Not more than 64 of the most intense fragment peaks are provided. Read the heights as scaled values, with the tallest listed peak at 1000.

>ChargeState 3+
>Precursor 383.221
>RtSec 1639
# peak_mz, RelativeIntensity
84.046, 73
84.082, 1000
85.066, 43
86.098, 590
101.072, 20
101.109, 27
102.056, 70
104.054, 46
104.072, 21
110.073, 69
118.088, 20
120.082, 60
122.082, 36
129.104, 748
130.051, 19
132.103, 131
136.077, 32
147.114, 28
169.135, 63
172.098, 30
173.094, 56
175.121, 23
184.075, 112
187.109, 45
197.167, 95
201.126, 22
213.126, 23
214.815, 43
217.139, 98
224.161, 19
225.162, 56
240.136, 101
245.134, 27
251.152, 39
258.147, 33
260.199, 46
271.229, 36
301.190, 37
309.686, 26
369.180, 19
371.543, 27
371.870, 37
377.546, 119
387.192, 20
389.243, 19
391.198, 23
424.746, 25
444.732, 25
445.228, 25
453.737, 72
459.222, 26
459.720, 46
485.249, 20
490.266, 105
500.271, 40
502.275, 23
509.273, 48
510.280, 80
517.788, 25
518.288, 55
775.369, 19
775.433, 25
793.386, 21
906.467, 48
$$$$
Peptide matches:
#1 KLMEKEEKL (confident, 99%)
Monoisotopic mass: 1146.6318 Da
Share of listed intensity explained: 52%
Bond coverage: 8 of 8
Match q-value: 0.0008
Protein: Inositol 1,4,5-trisphosphate-gated calcium channel ITPR2 (ITPR2, Q14571)
Observed mass: 1146.641 Da
Order taken from the database: none
Interpreted peaks: 132.103 (y1), 260.199 (y2), 389.243 (y3), 518.288 (y4), 775.433 (y6), 906.467 (y7), 453.737 (y7^2+), 510.280 (y8^2+), 502.275 (b4), 444.732 (b7^2+), 500.271 (y4-H2O), 445.228 (y7-NH3^2+), 225.162 (b2-NH3), 485.249 (b4-NH3), 101.109 (a1), 377.546 (parent-NH3^3+), 369.180 (EKE-H2O internal), 387.192 (EKE internal), 84.046 (Imm-E-H2O), 84.082 (Imm-K-NH3), 86.098 (Imm-L/I), 102.056 (Imm-E), 104.054 (Imm-M)

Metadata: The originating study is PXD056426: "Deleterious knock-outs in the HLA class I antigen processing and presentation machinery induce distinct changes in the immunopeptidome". Biological source: Homo sapiens. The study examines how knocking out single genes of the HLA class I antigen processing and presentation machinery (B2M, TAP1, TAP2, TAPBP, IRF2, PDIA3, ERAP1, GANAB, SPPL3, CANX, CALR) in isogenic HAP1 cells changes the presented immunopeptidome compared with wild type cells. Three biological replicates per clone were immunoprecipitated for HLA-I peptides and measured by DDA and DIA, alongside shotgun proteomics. Sample details: strain: HAP1; material: cultured cells; extract: HLA class I immunopeptides (W6/32 immunoprecipitation). The peptides were analyzed without enzymatic digestion. MS instrument: Q Exactive HF | fragmentation: HCD.